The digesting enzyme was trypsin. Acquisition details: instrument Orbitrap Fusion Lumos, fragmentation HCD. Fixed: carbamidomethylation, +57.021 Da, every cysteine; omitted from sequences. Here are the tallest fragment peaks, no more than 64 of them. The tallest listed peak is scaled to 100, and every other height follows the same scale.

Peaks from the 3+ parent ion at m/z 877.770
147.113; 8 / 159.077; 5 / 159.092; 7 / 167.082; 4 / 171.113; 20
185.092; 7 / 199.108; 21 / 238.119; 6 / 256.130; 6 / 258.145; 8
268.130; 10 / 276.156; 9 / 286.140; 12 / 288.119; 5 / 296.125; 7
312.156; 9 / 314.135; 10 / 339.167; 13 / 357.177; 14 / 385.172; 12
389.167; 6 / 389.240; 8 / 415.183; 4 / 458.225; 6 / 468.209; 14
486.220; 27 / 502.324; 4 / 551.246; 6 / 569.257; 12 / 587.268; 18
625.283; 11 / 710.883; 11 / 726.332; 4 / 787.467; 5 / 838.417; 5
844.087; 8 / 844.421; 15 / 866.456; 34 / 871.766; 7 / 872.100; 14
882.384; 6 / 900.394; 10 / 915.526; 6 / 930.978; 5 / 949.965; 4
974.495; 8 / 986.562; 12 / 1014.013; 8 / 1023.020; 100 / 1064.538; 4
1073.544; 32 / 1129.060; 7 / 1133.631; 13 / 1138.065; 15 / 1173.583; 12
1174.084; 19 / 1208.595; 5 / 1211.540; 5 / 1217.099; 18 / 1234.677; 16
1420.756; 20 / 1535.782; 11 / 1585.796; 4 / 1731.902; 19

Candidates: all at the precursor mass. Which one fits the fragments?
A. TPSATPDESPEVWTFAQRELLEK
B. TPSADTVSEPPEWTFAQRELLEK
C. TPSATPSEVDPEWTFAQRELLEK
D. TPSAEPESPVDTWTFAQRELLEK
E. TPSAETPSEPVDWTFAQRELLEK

E; TPSAETPSEPVDWTFAQRELLEK. b and y ions matched in the spectrum: 19 for A, 18 for B, 20 for C, 20 for D and 28 for E.

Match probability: 0.99
What each peak is:
ion	m/z
y1	147.11
internal-SA	159.08
immonium W	159.09
internal-PS-H2O	167.08
a2	171.11
internal-PS	185.09
b2	199.11
internal-PSA-H2O	238.12
internal-PSA	256.13
a3	258.15
b3-H2O	268.13
y2	276.16
b3	286.14
internal-SAE	288.12
internal-PSE-H2O	296.13
internal-PVD	312.16
internal-PSE	314.14
b4-H2O	339.17
b4	357.18
internal-PSAE	385.17
internal-SAET	389.17
y3	389.24
internal-ETPS	415.18
a5	458.23
b5-H2O	468.21
b5	486.22
y4	502.32
b6-H2O	569.26
b6	587.27
internal-PSEPVD	625.28
y11++	710.88
y6	787.47
y22+++	844.09
y22+++ M+1	844.42
y14++	866.46
parent-H2O+++	871.77
parent-NH3+++	872.10
b9-H2O	882.38
b9	900.39
y7	915.53
y15++	930.98
y16++	974.50
y8	986.56
y17-H2O++	1014.01
y17++	1023.02
y18-H2O++	1064.54
y18++	1073.54
y19-H2O++	1129.06
y9	1133.63
y19++	1138.07
y20++	1173.58
y20++ M+1	1174.08
y21-NH3++	1208.60
b12	1211.54
y21++	1217.10
y10	1234.68
y11	1420.76
y12	1535.78
y14	1731.90